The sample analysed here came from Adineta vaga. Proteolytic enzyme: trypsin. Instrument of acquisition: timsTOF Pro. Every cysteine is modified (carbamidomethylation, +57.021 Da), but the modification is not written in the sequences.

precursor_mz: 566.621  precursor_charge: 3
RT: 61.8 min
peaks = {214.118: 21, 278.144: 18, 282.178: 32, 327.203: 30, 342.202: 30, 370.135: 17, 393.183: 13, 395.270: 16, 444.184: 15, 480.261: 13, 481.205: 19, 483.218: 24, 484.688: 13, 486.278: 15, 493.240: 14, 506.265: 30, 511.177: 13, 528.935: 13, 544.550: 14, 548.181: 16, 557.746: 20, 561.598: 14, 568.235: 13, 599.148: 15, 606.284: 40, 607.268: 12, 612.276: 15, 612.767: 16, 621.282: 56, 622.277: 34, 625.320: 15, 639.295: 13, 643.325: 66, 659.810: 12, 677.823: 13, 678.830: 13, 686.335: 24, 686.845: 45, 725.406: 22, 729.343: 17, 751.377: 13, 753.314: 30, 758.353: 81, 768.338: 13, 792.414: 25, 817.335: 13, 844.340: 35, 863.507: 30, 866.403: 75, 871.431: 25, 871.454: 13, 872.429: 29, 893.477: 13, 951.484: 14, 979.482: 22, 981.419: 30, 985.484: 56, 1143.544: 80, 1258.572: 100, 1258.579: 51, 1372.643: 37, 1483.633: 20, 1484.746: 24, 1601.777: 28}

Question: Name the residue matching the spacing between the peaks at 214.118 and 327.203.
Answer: The peaks are 113.085 apart, matching leucine or isoleucine (L/I) with residue mass 113.084.

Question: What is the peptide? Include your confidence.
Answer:
1) VNLLDGTNIDHIDMK - firm, 99%

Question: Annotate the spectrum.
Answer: 1258.572 -> y11, 758.353 -> y6, 1143.544 -> y10, 643.325 -> y5, 621.282 -> y11-NH3^2, 985.484 -> y8, 327.203 -> b3, 342.202 -> internal LLD, 506.265 -> y4, 871.431 -> y7, 1484.746 -> y13, 686.335 -> y12^2, 214.118 -> b2, 481.205 -> internal DHID, 625.320 -> y5-H2O, 493.240 -> y8^2, 393.183 -> y3, 677.823 -> y12-NH3^2

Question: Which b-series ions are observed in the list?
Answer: b2 and b3.

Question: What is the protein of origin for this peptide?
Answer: Dynactin subunit 2 (JYZ213_LOCUS7716, A0A813W5Z5, Adineta steineri), residues 246 to 260 (other genes whose proteins hold it: 2).